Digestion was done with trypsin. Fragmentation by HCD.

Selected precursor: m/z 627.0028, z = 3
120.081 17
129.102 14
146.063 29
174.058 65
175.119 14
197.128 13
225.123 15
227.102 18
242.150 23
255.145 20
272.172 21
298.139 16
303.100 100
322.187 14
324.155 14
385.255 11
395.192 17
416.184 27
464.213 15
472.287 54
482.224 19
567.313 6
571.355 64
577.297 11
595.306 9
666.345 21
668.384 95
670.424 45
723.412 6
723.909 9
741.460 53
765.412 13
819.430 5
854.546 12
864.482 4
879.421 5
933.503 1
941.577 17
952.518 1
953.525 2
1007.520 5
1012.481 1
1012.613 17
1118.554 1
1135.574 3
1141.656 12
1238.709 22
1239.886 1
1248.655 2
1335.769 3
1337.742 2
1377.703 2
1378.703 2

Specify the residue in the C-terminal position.
R, arginine.

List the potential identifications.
{"(+42.01)-MELQPPEASIAVVSIPR": "high"}

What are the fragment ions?
303.100 (b2); 668.384 (y13++); 174.058 (b1); 571.355 (y5); 472.287 (y4); 741.460 (y7); 670.424 (y6); 146.063 (a1); 416.184 (b3); 242.150 (internal-LQ); 1238.709 (y12); 272.172 (y2); 255.145 (y2-NH3); 482.224 (internal-PPEAS); 227.102 (internal-PE); 395.192 (internal-PPEA); 941.577 (y9); 1012.613 (y10); 298.139 (internal-PEA); 324.155 (internal-PPE); 175.119 (y1); 1141.656 (y11); 854.546 (y8); 385.255 (y3); 595.306 (internal-PPEASI); 723.909 (y14-H2O++ 13C); 723.412 (y14-H2O++); 1335.769 (y13)

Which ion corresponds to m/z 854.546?
The signal at m/z 854.546 corresponds to y8, namely the last 8 residues (IAVVSIPR), charge 1+.

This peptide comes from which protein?
Amino acid transporter heavy chain SLC3A2 (SLC3A2, P08195), residues 1 to 17.

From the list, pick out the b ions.
b1, b2 and b3.